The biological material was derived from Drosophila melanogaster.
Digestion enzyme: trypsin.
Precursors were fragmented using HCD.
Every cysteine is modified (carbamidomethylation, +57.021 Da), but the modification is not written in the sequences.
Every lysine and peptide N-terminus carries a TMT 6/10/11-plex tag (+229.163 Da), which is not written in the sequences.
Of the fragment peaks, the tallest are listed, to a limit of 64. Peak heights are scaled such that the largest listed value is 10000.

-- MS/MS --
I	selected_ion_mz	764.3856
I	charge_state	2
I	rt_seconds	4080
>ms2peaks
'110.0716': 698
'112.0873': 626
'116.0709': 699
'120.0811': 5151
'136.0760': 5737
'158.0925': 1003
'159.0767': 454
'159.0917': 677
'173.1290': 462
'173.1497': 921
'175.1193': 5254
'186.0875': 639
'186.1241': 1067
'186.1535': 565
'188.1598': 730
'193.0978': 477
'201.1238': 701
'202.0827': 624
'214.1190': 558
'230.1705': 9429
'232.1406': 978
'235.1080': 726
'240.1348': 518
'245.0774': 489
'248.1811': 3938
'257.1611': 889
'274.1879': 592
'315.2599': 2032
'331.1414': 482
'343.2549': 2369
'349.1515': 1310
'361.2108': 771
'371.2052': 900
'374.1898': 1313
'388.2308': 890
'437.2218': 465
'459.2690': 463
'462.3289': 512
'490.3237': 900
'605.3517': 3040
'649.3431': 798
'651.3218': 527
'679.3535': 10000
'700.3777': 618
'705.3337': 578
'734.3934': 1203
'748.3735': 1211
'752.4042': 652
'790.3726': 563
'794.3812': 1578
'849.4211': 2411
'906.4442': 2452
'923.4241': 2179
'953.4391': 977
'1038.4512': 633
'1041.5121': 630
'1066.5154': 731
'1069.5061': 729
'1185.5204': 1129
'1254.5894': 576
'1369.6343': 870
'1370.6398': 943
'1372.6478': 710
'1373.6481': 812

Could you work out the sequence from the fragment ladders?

The precursor has m/z 764.3856 and charge 2+, which gives a neutral mass of 1526.757 Da.

Start at 19.018 (water plus a proton) and follow the y series from the C-terminus:
y1 175.1193: +156.1015 = R
y2 274.1879: +99.0686 = V
y3 388.2308: +114.0429 = N
y4 459.2690: +71.0382 = A
y6 679.3535: +220.0845 = possibly G + Y
y7 794.3812: +115.0277 = D
y8 923.4241: +129.0429 = E
y9 1038.4512: +115.0271 = D
y10 1185.5204: +147.0692 = F
Gap between the last y ion and the whole peptide (MH+): 342.24 = L/I with the terminal +229.16

b series, read from the N-terminus, beginning at a proton (1.007):
b1 343.2549: +342.2476 = L/I with the terminal +229.16
b2 490.3237: +147.0688 = F
b3 605.3517: +115.0280 = D
b4 734.3934: +129.0417 = E
b5 849.4211: +115.0277 = D
b6 906.4442: +57.0231 = G
b7 1069.5061: +163.0619 = Y
b9 1254.5894: +185.0833 = possibly A + N, or G + Q
From the final b ion to the full peptide (MH+, water subtracted): 255.16 = possibly R + V

The matching sequence is LFDEDGYANVR, which has a calculated mass of 1526.757 Da. The masses do not tell L from I, so that choice is not read from the ladders.

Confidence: 99%
Fragment annotation: 112.0873: immonium R-NH3, 120.0811: immonium F, 136.0760: immonium Y, 158.0925: y1-NH3, 175.1193: y1, 186.0875: int(AN), 186.1241: int(NV-CO), 214.1190: int(NV), 230.1705: tag ion, 235.1080: int(YA), 245.0774: int(DE), 257.1611: y2-NH3, 274.1879: y2, 315.2599: a1, 343.2549: b1, 349.1515: int(YAN), 371.2052: y3-NH3, 388.2308: y3, 459.2690: y4, 462.3289: a2, 490.3237: b2, 605.3517: b3, 679.3535: y6, 734.3934: b4, 794.3812: y7, 849.4211: b5, 906.4442: b6, 923.4241: y8, 1038.4512: y9, 1041.5121: a7, 1069.5061: b7, 1185.5204: y10, 1254.5894: b9